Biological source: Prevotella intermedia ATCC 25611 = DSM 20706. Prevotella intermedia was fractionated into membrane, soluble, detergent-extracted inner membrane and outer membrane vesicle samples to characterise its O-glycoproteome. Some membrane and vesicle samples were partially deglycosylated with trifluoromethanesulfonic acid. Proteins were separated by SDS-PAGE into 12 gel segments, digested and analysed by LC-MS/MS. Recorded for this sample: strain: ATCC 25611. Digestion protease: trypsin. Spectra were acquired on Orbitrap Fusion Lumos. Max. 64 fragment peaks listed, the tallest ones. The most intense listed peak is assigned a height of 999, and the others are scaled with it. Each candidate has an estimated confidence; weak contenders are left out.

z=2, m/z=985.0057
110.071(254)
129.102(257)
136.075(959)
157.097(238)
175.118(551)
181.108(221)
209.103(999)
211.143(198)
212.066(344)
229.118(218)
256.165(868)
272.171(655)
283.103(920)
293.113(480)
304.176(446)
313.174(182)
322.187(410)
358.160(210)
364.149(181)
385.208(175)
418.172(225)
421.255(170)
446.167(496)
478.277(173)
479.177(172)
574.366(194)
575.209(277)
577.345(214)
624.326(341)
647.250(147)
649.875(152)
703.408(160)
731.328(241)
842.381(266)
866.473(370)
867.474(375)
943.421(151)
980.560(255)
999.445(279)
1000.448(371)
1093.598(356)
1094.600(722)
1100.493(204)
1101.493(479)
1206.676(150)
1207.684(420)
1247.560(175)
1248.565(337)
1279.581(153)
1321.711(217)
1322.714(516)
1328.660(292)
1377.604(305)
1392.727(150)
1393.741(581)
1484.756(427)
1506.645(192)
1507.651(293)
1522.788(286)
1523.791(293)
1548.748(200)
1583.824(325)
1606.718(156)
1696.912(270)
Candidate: HALVGVIEEAM(+15.99)GIELSER
How sure: 90%
Modifications: oxidation on M11
Formula: C84H141N23O29S
Precursor mass error: -0.9 ppm
Explained intensity: 24%
Bonds covered: 7 of 17
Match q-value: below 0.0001
Matched peaks: 110.071 Imm-H, 175.118 y1+, 181.108 a2+, 209.103 b2+, 304.176 b3-H2O+, 322.187 b3+, 421.255 b4+, 478.277 b5+, 577.345 b6+, 1279.581 y11+, 1328.660 y12-CH4SO+, 1484.756 y14-CH4SO+, 1548.748 y14+, 1583.824 y15-CH4SO+, 1696.912 y16-CH4SO+